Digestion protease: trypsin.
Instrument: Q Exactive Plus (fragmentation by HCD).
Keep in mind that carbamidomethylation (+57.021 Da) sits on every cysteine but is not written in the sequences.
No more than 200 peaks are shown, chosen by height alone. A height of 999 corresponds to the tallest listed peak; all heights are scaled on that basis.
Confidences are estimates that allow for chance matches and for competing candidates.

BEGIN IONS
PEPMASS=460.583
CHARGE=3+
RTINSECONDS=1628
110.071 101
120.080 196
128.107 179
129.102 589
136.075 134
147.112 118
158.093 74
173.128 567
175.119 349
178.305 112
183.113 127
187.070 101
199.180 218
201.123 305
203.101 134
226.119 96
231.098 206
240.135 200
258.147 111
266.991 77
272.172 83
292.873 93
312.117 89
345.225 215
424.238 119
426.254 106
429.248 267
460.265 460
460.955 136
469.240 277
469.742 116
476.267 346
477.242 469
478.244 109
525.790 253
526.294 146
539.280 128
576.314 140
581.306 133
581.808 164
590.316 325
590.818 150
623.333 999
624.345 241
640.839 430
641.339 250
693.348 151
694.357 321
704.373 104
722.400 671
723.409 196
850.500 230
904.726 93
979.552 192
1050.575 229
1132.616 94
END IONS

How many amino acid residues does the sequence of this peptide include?
12 residues in total.

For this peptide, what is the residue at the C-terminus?
Arginine, symbol R.

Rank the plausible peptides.
VTEAEKVFMVAR (confidence 99%)

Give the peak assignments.
175.119 -> y1, 345.225 -> y3, 476.267 -> y4, 623.333 -> y5, 722.400 -> y6, 850.500 -> y7, 979.552 -> y8, 1050.575 -> y9, 525.790 -> y9^2, 590.316 -> y10^2, 640.839 -> y11^2, 201.123 -> b2, 158.093 -> y1-NH3, 581.306 -> y10-H2O^2, 581.808 -> y10-NH3^2, 183.113 -> b2-H2O, 173.128 -> a2, 203.101 -> TE-CO internal, 231.098 -> TE internal, 240.135 -> EK-H2O internal, 258.147 -> EK internal, 120.080 -> immonium F, 526.294 -> y9^2 isotope, 590.818 -> y10^2 isotope, 641.339 -> y11^2 isotope, 723.409 -> y6 isotope

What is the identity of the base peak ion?
m/z 623.333 is assigned as y5, that is, the last 5 residues (FMVAR), charge 1+.

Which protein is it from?
Mitochondrial potassium channel (CCDC51, Q96ER9), residues 102 to 113.